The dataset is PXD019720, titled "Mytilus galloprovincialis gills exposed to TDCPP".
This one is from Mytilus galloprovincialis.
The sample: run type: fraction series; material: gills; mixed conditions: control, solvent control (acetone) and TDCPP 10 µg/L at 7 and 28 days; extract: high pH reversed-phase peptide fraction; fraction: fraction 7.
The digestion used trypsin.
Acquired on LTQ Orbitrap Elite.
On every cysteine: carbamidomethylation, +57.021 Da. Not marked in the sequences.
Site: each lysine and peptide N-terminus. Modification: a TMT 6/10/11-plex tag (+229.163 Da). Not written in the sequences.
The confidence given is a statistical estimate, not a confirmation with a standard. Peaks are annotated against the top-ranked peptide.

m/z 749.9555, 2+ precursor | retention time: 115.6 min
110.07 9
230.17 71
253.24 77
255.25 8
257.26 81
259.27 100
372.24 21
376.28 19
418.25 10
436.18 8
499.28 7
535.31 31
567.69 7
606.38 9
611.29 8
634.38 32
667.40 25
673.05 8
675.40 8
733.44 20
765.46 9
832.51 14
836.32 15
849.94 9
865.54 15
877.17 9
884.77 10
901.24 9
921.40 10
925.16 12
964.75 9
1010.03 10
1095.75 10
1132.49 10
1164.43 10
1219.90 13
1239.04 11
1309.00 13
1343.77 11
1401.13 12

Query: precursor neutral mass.
(m/z − 1.00728) × 2 = 1497.896 Da.

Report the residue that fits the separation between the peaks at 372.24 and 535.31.
Subtraction gives 163.07, which matches the residue mass of tyrosine (Y) (163.06).

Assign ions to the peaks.
376.28 y1 | 667.40 y3 | 865.54 y5 | 372.24 b2 | 535.31 b3 | 634.38 b4 | 733.44 b5 | 832.51 b6 | 606.38 a4 | 230.17 intact tag

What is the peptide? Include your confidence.
1. AAYVVVYQK, 0.99

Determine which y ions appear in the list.
y1, y3 and y5.

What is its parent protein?
Ubiquitin carboxyl-terminal hydrolase (MGAL_10B046550, A0A8B6DHW2), residues 717 to 725.

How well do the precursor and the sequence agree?
The computed m/z is 749.9553; the error is therefore +0.2 ppm.